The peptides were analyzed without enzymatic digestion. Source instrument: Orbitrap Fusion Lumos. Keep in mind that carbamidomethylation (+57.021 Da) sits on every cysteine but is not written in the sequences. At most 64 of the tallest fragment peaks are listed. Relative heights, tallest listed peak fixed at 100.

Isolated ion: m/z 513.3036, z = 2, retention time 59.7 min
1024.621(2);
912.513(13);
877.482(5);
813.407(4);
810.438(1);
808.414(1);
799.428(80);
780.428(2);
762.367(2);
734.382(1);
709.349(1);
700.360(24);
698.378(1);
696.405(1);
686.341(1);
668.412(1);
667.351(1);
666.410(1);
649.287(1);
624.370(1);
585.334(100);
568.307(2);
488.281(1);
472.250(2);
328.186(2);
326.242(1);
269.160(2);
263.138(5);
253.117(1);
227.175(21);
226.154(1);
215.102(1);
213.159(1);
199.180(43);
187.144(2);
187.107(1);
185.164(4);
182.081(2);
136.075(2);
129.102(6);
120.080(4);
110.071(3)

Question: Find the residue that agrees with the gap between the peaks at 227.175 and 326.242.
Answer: Gap of 99.067 observed, consistent with residue mass 99.068 for valine (V).

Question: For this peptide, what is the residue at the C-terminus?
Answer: It is leucine or isoleucine (L/I).

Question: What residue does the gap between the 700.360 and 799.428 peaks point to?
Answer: Measured gap 99.068 versus residue mass 99.068: a match to valine (V).

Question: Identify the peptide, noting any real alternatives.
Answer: IIVDPAREL (secure)

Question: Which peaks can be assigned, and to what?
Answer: int. IV-CO = 185.164, int. VD-CO = 187.107, a2 = 199.180, int. IV = 213.159, int. VD = 215.102, b2 = 227.175, b3 = 326.242, int. IVD = 328.186, y4 = 488.281, y5-NH3 = 568.307, y5 = 585.334, y6 = 700.360, y7 = 799.428, b8-NH3 = 877.482, y8 = 912.513